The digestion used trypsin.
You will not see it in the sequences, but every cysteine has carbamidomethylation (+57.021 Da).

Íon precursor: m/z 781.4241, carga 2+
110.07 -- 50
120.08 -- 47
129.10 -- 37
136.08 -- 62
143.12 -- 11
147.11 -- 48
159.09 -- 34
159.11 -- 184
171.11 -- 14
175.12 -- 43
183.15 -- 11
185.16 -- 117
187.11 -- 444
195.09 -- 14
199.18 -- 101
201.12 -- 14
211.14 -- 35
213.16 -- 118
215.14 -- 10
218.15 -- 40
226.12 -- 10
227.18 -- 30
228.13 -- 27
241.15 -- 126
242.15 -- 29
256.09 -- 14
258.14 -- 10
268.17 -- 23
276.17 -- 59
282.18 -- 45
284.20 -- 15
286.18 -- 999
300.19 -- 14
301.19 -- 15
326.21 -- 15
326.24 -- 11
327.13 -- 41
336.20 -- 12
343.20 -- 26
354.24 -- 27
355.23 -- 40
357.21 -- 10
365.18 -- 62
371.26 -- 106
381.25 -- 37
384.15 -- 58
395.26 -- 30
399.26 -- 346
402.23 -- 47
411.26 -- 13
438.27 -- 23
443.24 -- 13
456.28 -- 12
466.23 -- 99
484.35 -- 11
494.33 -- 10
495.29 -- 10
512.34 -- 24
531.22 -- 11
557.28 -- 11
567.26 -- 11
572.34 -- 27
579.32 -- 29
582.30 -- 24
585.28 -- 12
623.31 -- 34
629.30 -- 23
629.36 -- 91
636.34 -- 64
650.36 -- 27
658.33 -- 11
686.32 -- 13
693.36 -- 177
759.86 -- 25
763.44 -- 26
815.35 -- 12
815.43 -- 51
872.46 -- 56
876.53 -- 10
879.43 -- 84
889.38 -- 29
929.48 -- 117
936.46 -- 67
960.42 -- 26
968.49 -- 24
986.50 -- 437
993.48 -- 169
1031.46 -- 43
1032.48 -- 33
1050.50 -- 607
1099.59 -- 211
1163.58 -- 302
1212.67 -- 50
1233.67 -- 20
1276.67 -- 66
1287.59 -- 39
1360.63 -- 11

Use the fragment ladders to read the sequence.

Precursor (2+) at m/z 781.4241: neutral mass 1560.834 Da.

y series (read from the C-terminus; start 19.018, water plus a proton):
y1 147.11: +128.09 = K
y2 218.15: +71.04 = A
y3 365.18: +147.03 = M(+15.99)
y4 466.23: +101.05 = T
y5 579.32: +113.09 = L/I
y6 636.34: +57.02 = G
y7 693.36: +57.02 = G
y8 879.43: +186.07 = W
y9 936.46: +57.03 = G
y10 993.48: +57.02 = G
y11 1050.50: +57.02 = G
y12 1163.58: +113.08 = L/I
y13 1276.67: +113.09 = L/I
Gap from the last y ion to MH+: 285.17 = an open gap

For the b series, read from the N-terminus and start from a proton (1.007):
b2 187.11: +186.10 = a gap, perhaps S + V
b3 286.18: +99.07 = V
b4 399.26: +113.08 = L/I
b5 512.34: +113.08 = L/I

From these steps alone: (186.10 Da)VLLGGGWGGLTM[Oxidation]AK. L stands for leucine or isoleucine, which have the same mass.

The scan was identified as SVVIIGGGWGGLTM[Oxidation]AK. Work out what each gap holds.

186.10 Da is SV, whose residues add up to 186.100.
Whole peptide: calculated 1560.833 Da, measured 1560.834.

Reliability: 0.99
Peak assignments: 147.11 y1 | 218.15 y2 | 365.18 y3 | 466.23 y4 | 579.32 y5 | 636.34 y6 | 693.36 y7 | 879.43 y8 | 936.46 y9 | 993.48 y10 | 1050.50 y11 | 1163.58 y12 | 582.30 y12^2 | 1276.67 y13 | 187.11 b2 | 286.18 b3 | 399.26 b4 | 512.34 b5 | 129.10 y1-H2O | 201.12 y2-NH3 | 301.19 y3-CH4SO | 402.23 y4-CH4SO | 572.34 y6-CH4SO | 629.36 y7-CH4SO | 872.46 y9-CH4SO | 929.48 y10-CH4SO | 986.50 y11-CH4SO | 1032.48 y11-H2O | 1099.59 y12-CH4SO | 1212.67 y13-CH4SO | 268.17 b3-H2O | 381.25 b4-H2O | 494.33 b5-H2O | 159.11 a2 | 371.26 a4 | 484.35 a5 | 143.12 int(IG-CO) | 171.11 int(IG) | 185.16 int(VI-CO) | 199.18 int(II-CO) | 213.16 int(VI) | 215.14 int(LT) | 227.18 int(II) | 228.13 int(IGG) | 284.20 int(IIG) | 326.24 int(VII) | 159.09 imm W